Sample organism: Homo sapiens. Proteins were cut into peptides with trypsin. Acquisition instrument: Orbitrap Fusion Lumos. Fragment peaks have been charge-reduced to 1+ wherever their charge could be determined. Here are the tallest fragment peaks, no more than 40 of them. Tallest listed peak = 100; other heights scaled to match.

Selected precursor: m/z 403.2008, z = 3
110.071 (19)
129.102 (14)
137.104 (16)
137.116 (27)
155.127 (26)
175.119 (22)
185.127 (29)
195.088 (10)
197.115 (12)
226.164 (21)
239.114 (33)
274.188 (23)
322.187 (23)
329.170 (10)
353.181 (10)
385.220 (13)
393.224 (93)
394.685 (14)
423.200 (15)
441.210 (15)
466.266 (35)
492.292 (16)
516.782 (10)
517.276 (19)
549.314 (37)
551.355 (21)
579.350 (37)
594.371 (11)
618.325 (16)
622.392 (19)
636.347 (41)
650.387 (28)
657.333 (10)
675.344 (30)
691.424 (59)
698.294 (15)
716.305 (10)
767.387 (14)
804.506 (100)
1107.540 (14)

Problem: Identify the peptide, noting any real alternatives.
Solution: {"THTTMSGVAHR[+10.0083]": 0.99}

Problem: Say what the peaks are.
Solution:
m/z 185.127: y1 +R[+10.0083]
m/z 322.187: y2 +H
m/z 393.224: y3 +A
m/z 197.115: y3++
m/z 492.292: y4 +V
m/z 549.314: y5 +G
m/z 636.347: y6 +S
m/z 767.387: y7 +M
m/z 239.114: b2 +TH
m/z 441.210: b4 +TT
m/z 716.305: b7 +MSG
m/z 423.200: b4-H2O
m/z 698.294: b7-H2O
m/z 110.071: immonium H

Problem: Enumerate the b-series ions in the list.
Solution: b2, b4 and b7.

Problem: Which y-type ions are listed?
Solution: y1, y2, y3, y4, y5, y6 and y7.

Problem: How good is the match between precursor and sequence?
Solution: The mass error is +0.2 ppm, as the calculated m/z is 403.2007.